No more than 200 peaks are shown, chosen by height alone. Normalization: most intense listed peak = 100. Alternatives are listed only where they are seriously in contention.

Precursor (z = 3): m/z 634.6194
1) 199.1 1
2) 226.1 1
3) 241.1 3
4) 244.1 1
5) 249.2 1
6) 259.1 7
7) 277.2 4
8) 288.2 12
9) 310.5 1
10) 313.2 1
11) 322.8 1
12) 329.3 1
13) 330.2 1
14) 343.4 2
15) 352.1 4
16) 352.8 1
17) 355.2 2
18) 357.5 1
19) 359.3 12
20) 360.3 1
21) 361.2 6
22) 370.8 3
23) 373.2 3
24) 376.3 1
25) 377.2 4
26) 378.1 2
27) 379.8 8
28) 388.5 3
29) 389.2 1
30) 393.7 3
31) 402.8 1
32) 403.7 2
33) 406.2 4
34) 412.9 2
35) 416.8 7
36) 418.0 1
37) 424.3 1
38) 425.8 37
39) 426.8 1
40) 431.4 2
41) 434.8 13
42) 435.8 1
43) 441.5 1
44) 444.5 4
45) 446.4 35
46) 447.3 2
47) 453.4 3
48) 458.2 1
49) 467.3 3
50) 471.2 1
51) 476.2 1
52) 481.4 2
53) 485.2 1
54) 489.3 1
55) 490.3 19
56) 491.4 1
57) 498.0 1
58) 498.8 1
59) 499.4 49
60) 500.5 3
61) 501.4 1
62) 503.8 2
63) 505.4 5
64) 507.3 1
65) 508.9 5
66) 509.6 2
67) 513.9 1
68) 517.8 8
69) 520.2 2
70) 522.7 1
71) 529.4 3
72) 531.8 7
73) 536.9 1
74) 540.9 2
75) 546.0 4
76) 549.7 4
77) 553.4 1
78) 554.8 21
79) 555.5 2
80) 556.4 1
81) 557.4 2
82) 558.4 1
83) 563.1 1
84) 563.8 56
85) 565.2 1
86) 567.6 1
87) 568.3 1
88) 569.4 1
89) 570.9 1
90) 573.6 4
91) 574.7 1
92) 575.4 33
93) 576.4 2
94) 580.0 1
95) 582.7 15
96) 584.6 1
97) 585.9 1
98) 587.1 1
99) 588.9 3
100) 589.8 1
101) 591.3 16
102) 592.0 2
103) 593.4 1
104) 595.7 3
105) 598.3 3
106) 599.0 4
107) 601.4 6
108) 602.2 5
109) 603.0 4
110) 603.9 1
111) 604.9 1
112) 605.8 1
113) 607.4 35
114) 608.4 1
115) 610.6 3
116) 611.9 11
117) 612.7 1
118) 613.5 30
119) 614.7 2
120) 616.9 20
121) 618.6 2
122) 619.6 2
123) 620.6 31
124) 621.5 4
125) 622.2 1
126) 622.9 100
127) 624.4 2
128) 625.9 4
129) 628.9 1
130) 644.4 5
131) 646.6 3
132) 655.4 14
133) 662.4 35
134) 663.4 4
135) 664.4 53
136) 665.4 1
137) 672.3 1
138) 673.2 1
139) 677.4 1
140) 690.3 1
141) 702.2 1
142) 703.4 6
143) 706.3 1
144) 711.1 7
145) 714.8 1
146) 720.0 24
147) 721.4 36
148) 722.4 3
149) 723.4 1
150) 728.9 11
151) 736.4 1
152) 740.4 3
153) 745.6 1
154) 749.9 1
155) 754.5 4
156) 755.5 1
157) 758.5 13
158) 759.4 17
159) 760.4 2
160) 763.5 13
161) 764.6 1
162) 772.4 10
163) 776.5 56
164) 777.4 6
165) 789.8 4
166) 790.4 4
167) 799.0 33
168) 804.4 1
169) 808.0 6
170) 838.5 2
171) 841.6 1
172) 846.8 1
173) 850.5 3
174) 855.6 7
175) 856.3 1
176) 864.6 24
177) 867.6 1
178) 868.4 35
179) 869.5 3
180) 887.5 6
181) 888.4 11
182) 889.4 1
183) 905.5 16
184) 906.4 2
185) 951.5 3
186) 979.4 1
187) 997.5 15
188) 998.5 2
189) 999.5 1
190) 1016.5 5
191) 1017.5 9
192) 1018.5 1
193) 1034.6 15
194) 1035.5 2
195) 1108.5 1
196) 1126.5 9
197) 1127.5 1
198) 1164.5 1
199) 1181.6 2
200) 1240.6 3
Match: [+229.1629]-M[+15.9949]QDTM[+15.9949]EENSESALR
Chance of being right: 99%
Mods: a TMT 6/10/11-plex tag on the N-terminus, oxidation on M1 and oxidation on M5 | Error: +1.0 ppm | Intensity explained: 59% | Bond coverage: 12 of 13 | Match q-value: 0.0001 | Precursor neutral mass: 1900.836 Da | Order taken from the database: D3-T4
Peak labels: y2+ (288.2); y3+ (359.3); y4+ (446.4); y5+ (575.4); y6+ (662.4); y7+ (776.5); y8+ (905.5); y8++ (453.4); y9+ (1034.6); y9++ (517.8); y10+ (1181.6); y10++ (591.3); b1+ (377.2); b2+ (505.4); b4+ (721.4); b5+ (868.4); b5++ (434.8); b6+ (997.5); b6++ (499.4); b7+ (1126.5); b7++ (563.8); b8+ (1240.6); b8++ (620.6); b9++ (664.4); b10++ (728.9); b11++ (772.4); b13++ (864.6); y6-H2O+ (644.4); y7-H2O+ (758.5); y7-NH3+ (759.4); y7-H2O++ (379.8); y9-NH3+ (1017.5); b4-H2O+ (703.4); b5-H2O+ (850.5); b7-H2O++ (554.8); b8-H2O++ (611.9); b9-H2O++ (655.4); b10-H2O++ (720.0); b12-H2O++ (799.0); y13++ or b11-H2O++ (763.5); y3+ M+1 (360.3); y4+ M+1 (447.3); y5+ M+1 (576.4); y6+ M+1 (663.4); b4+ M+1 (722.4); y7-NH3+ M+1 (760.4); y7+ M+1 (777.4); b5+ M+1 (869.5); y8+ M+1 (906.4); b6+ M+1 (998.5); y9-NH3+ M+1 (1018.5); y9+ M+1 (1035.5); b7+ M+1 (1127.5)

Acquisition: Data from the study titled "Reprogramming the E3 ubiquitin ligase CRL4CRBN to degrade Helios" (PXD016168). The sample was obtained from Homo sapiens. Urea lysis, reduction/alkylation, methanol/chloroform precipitation, LysC/trypsin digestion, TMT 11-plex labelling, high-pH reversed-phase fractionation into 24 pooled fractions; nanoLC 190 min gradient on Orbitrap Fusion Lumos. Sample details: run type: fraction series; strain: Jurkat; material: cells; health: T-cell acute lymphoblastic leukemia cell line; time: 4 hours; tmt channels: vehicle (DMSO) x3, ALV1 1 µM, ALV2 1 µM; fraction: 11. The digestion used trypsin. Fragmentation by CID; spectra measured on Orbitrap Fusion Lumos. The fragment scans are low resolution (about ±0.5 m/z).